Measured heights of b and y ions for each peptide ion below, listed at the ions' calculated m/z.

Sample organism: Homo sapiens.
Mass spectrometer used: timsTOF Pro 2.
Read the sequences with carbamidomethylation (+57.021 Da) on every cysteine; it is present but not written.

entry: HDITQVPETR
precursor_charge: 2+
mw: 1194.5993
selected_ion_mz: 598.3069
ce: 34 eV
peaks:
  253.093: 62.1  # b2
  276.167: 100.0  # y2
  366.177: 61.2  # b3
  467.225: 62.1  # b4
  502.262: 62.9  # y4
  595.283: 20.7  # b5
  601.330: 42.2  # y5
  694.352: 74.1  # b6
  729.389: 8.6  # y6
  830.437: 46.6  # y7
  920.447: 56.9  # b8
  943.521: 23.3  # y8
  1058.548: 67.2  # y9

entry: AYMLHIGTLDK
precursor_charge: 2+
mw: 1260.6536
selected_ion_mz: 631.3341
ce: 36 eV
peaks:
  235.108: 73.7  # b2
  533.293: 26.3  # y5
  616.291: 36.8  # b5
  646.377: 75.0  # y6
  729.375: 29.0  # b6
  783.436: 100.0  # y7
  896.520: 60.5  # y8
  1027.560: 64.5  # y9

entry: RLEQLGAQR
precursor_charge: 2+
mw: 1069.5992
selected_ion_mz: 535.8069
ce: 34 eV
peaks:
  303.178: 73.8  # y2
  399.235: 27.8  # b3
  431.236: 59.5  # y4
  527.294: 100.0  # b4
  544.320: 14.3  # y5
  672.379: 51.6  # y6
  697.399: 52.4  # b6
  768.436: 31.7  # b7
  801.421: 38.1  # y7
  896.495: 39.7  # b8
  914.505: 32.5  # y8

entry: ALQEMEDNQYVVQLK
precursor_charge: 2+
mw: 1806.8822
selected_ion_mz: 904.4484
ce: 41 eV
peaks:
  313.187: 24.7  # b3
  388.255: 63.5  # y3
  442.230: 82.4  # b4
  487.324: 96.5  # y4
  573.270: 29.4  # b5
  702.313: 69.4  # b6
  749.456: 65.9  # y6
  877.514: 34.1  # y7
  931.383: 58.8  # b8
  1106.584: 23.5  # y9
  1235.627: 100.0  # y10
  1321.573: 12.9  # b11
  1366.667: 52.9  # y11
  1495.710: 15.3  # y12

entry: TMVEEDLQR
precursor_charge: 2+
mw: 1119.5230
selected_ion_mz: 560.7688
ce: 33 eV
peaks:
  416.262: 67.1  # y3
  531.289: 53.4  # y4
  660.331: 54.8  # y5
  705.276: 38.4  # b6
  789.374: 100.0  # y6
  888.442: 95.9  # y7
  946.419: 67.1  # b8
  1019.483: 46.6  # y8

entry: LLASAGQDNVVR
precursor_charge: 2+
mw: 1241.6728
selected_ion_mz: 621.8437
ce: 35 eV
peaks:
  227.175: 49.2  # b2
  274.187: 14.1  # y2
  298.213: 57.3  # b3
  487.299: 28.6  # y4
  602.326: 28.1  # y5
  730.384: 33.5  # y6
  787.406: 100.0  # y7
  858.443: 30.3  # y8
  945.475: 53.0  # y9
  1016.512: 58.4  # y10
  1129.596: 22.2  # y11

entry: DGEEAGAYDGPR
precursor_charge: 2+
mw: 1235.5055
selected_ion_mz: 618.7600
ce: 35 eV
peaks:
  302.098: 89.1  # b3
  329.193: 42.8  # y3
  431.141: 55.8  # b4
  444.220: 18.4  # y4
  502.178: 29.9  # b5
  559.199: 64.0  # b6
  607.283: 61.9  # y5
  678.321: 42.2  # y6
  735.342: 68.7  # y7
  806.379: 100.0  # y8
  935.422: 20.4  # y9

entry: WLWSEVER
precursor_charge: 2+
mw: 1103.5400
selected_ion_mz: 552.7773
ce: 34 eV
peaks:
  300.171: 80.2  # b2
  403.230: 76.8  # y3
  532.273: 83.7  # y4
  619.305: 70.9  # y5
  805.384: 100.0  # y6
  918.468: 41.9  # y7

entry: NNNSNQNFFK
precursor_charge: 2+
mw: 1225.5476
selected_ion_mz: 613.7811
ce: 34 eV
peaks:
  294.181: 39.2  # y2
  343.136: 56.0  # b3
  430.168: 16.0  # b4
  441.250: 49.6  # y3
  544.211: 55.2  # b5
  555.293: 34.4  # y4
  672.270: 56.8  # b6
  683.351: 100.0  # y5
  797.394: 60.0  # y6
  884.426: 39.2  # y7
  998.469: 49.6  # y8

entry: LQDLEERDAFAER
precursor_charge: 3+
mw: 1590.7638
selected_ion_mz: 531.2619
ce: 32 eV
peaks:
  304.162: 25.7  # y2
  375.199: 27.0  # y3
  432.720: 31.5  # y7 2+
  497.241: 29.7  # y8 2+
  522.267: 10.4  # y4
  593.304: 28.8  # y5
  618.304: 76.1  # y10 2+
  675.818: 100.0  # y11 2+
  708.331: 18.9  # y6
  709.333: 14.9  # b12 2+
  739.847: 39.2  # y12 2+
  993.475: 16.7  # y8

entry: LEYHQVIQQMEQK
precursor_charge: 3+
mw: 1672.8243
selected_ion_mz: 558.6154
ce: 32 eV
peaks:
  275.171: 11.3  # y2
  404.214: 93.8  # y3
  406.197: 90.7  # b3
  535.254: 46.4  # y4
  634.824: 76.3  # y10 2+
  663.313: 83.5  # y5
  671.315: 100.0  # b5
  770.383: 44.3  # b6
  791.372: 87.6  # y6
  883.467: 56.7  # b7
  904.456: 25.8  # y7